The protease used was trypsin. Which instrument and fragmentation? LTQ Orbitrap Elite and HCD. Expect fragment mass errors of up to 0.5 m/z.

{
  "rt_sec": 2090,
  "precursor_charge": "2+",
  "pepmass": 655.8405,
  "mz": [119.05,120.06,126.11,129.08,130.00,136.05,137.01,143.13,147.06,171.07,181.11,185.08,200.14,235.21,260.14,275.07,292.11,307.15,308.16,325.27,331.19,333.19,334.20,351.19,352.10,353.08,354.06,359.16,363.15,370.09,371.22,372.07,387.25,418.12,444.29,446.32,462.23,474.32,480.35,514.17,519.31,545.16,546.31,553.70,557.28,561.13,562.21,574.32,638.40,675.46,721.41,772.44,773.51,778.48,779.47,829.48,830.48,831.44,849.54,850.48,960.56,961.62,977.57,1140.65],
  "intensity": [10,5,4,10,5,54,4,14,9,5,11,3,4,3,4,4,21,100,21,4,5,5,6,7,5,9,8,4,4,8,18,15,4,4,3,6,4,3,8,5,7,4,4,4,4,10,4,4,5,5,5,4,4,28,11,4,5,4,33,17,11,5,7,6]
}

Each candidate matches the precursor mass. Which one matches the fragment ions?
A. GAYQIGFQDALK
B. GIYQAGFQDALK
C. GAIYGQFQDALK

Option B, GIYQAGFQDALK. The b and y ion matches total 9 for A, 13 for B and 9 for C.

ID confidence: 99%
What each peak is: immonium Y (136.05), y(8) (849.54), y(7) (778.48), y(8) M+1 (850.48), a(2) (143.13), y(9)-NH3 (960.56), y(7) M+1 (779.47), y(1)-H2O (129.08), y(1) (147.06), y(9)-H2O^2 (480.35), y(9) (977.57), y(10) (1140.65), y(4) (446.32), b(3) (334.20), y(6) (721.41), b(2) (171.07), y(3) (331.19), y(9)-NH3 M+1 (961.62), y(2) (260.14), y(5) (574.32), y(5)-NH3 (557.28), b(4) (462.23), b(4)-H2O (444.29)